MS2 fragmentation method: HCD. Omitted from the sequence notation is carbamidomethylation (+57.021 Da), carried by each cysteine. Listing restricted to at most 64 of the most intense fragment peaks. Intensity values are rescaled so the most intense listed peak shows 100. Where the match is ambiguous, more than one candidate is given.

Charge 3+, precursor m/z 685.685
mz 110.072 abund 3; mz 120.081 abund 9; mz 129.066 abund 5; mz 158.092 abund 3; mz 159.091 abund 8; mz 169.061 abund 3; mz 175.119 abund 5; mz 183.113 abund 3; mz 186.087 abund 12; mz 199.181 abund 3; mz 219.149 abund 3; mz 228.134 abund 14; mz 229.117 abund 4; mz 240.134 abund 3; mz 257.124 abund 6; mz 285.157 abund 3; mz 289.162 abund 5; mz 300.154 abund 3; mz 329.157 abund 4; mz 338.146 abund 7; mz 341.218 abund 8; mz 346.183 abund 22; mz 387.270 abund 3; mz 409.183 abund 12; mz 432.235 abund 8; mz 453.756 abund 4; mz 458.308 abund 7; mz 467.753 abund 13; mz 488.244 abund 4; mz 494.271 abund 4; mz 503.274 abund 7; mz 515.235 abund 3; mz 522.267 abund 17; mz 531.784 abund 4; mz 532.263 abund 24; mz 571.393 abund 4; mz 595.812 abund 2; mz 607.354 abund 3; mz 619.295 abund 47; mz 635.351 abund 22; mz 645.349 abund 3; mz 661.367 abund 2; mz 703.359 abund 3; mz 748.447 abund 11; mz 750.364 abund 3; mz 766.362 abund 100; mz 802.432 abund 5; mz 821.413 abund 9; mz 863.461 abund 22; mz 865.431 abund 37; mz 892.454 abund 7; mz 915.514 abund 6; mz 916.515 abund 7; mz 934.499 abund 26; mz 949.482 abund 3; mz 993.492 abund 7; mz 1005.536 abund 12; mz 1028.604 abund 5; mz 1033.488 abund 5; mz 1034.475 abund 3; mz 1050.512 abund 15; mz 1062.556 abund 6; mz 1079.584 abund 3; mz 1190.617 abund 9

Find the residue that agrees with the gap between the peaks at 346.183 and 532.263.
That is a gap of 186.080, so it matches tryptophan (W) (residue mass 186.079).

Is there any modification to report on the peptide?
No.

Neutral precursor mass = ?
The neutral mass is 2054.033 Da, from (m/z − 1.00728) × 3.

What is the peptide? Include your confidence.
AEHALLLDAAGQVFSWGGGR, probability 99%

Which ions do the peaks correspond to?
H immonium at 110.072; F immonium at 120.081; internal AG at 129.066; y1-NH3 at 158.092; W immonium at 159.091; y1 at 175.119; internal GQ at 186.087; internal QV at 228.134; internal LD at 229.117; internal AGQ at 257.124; internal GQV at 285.157; y3 at 289.162; internal LDA at 300.154; y4-NH3 at 329.157; b3 at 338.146; y4 at 346.183; b4 at 409.183; b8^2 at 432.235; b9^2 at 467.753; y9-H2O^2 at 488.244; b10-H2O^2 at 494.271; b10^2 at 503.274; y5-NH3 at 515.235; b5 at 522.267; b11^2 at 531.784; y5 at 532.263; b12^2 at 595.812; a6 at 607.354; y6 at 619.295; b6 at 635.351; b13^2 at 645.349; y7 at 766.362; b8 at 863.461; y8 at 865.431; b9 at 934.499; y9 at 993.492; b10 at 1005.536; y10-NH3 at 1033.488; y10 at 1050.512; b11 at 1062.556; b12 at 1190.617

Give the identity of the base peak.
m/z 766.362, ion y7, the last 7 residues (FSWGGGR), charge 1+.

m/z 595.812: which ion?
The identity of the m/z 595.812 peak is b12^2: the first 12 residues (AEHALLLDAAGQ), charge 2+.

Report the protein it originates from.
RCC1 domain-containing protein 1 (RCCD1, A6NED2), residues 167 to 186.

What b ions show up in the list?
b3, b4, b5, b6, b8, b9, b10, b11, b12 and b13.